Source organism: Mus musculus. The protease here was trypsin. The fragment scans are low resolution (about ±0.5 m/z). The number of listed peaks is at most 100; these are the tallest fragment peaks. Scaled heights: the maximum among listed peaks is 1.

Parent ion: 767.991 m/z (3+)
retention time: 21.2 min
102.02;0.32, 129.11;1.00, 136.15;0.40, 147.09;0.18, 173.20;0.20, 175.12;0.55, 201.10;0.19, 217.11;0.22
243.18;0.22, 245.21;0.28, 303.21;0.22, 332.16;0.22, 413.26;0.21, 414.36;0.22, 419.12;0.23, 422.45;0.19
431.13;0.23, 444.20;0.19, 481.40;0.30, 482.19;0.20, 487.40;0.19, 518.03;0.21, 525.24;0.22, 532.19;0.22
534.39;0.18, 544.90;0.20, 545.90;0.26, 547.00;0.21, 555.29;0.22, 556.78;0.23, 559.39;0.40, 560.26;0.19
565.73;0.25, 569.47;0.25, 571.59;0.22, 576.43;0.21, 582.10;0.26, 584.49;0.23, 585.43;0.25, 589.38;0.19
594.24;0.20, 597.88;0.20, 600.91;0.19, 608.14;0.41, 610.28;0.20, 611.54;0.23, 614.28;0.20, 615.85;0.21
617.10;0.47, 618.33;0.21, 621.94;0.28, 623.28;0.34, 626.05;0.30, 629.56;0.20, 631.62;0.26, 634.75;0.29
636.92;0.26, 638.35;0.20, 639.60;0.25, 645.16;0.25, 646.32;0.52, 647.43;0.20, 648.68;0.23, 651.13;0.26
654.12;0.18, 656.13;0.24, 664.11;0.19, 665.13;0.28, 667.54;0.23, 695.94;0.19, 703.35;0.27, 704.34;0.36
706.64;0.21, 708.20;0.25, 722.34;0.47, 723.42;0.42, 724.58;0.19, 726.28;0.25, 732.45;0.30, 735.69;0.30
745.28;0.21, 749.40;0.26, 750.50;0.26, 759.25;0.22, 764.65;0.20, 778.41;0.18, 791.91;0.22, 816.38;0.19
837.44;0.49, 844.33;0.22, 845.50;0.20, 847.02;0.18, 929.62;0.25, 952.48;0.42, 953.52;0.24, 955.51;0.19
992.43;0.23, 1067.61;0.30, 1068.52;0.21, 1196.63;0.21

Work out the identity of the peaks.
{"y1+ +R": 175.12, "y2+ +K": 303.21, "y4+ +QQ": 559.39, "y5+ +Y": 722.34, "y6+ +D": 837.44, "y7+ +D": 952.48, "y8+ +D": 1067.61, "y8++": 534.39, "y9+ +E": 1196.63, "b4+": 444.20, "b6+ +SD": 646.32, "y3-H2O+": 413.26, "Imm-Y": 136.15, "y4+ iso1": 560.26, "b6+ iso1": 647.43, "y7+ iso1": 953.52, "y8+ iso1": 1068.52}

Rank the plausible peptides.
KSLDSDESEDEDDDYQQKR (99%)

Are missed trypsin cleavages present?
Number missed: 2, directly after K1 and K18.